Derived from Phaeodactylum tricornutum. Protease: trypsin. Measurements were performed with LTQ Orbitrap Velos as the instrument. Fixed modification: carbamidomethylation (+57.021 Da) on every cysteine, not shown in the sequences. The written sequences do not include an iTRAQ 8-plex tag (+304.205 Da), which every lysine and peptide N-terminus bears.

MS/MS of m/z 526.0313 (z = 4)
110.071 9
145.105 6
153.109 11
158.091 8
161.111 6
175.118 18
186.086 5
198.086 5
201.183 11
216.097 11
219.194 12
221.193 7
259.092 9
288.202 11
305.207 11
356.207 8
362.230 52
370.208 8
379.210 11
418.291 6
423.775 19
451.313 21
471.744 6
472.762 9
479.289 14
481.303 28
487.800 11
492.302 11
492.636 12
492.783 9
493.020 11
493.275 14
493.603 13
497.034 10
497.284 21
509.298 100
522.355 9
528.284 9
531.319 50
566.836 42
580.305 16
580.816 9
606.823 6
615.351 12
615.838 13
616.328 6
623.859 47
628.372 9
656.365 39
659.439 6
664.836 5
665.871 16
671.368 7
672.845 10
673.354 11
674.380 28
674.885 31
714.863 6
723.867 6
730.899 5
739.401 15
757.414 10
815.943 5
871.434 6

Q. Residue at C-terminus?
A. R, arginine.

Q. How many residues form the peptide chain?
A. 13 residues.

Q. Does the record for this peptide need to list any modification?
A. Yes, record phosphorylation on S11.

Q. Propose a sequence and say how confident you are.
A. GFFTNASQGKS[Phospho]LR (99%)

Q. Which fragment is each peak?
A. y1-NH3 (158.091); y1 (175.118); int. NA (186.086); int. TN-H2O (198.086); int. TN (216.097); y2 (288.202); b1 (362.230); y5-H3PO4^2+ (423.775); y5^2+ (472.762); a2 (481.303); y6-H3PO4^2+ (487.800); b2 (509.298); y6-NH3^2+ (528.284); y7-H3PO4^2+ (531.319); y8-H3PO4^2+ (566.836); y7^2+ (580.305); y8-H2O^2+ (606.823); y9-H3PO4^2+ (623.859); a3 (628.372); b3 (656.365); y9^2+ (672.845); y10-H3PO4^2+ (674.380); y10-H3PO4^2+ isotope (674.885); y10-NH3^2+ (714.863); b4-H2O (739.401); b4 (757.414)

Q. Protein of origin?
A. ADP-ribosylglycohydrolase (PTTT1_LOCUS13118, A0A8J9X4W1), residues 187 to 199.